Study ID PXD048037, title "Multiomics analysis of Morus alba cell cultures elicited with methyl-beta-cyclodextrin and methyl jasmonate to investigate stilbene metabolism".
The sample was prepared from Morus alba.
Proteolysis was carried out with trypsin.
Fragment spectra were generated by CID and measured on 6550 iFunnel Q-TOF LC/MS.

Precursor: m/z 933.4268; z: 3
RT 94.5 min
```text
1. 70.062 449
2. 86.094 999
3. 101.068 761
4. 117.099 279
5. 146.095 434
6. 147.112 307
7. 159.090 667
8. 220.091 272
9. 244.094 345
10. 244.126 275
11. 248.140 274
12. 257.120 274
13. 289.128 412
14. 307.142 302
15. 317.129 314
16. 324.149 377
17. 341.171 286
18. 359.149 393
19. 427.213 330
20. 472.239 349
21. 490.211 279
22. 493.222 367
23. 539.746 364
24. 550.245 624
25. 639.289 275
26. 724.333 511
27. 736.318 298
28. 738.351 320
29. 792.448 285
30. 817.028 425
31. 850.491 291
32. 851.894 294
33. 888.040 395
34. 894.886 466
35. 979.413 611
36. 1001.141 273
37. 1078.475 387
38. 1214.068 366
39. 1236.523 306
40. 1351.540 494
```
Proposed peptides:
* QTEIDNFMVQQLDGTVNEWGWC(cam)K (confidence 99%)
Mods: carbamidomethylation on C22
Chemical formula: C122H180N32O40S2
Cleavages seen: 13 of 22
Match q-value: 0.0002
Labelled peaks: L/I immonium at 86.094; a(1) at 101.068; W immonium at 159.090; y(4) at 550.245; b(8) at 979.413; y(12)-17^2 at 724.333; y(11) at 1351.540; b(3) at 359.149; b(9) at 1078.475; y(3) at 493.222; y(8)^2 at 539.746; b(4) at 472.239; int. NE at 244.094; y(1) at 147.112; y(10) at 1236.523; y(2) at 307.142; y(5) at 736.318; y(14)-18^2 at 851.894; y(7)^2 at 490.211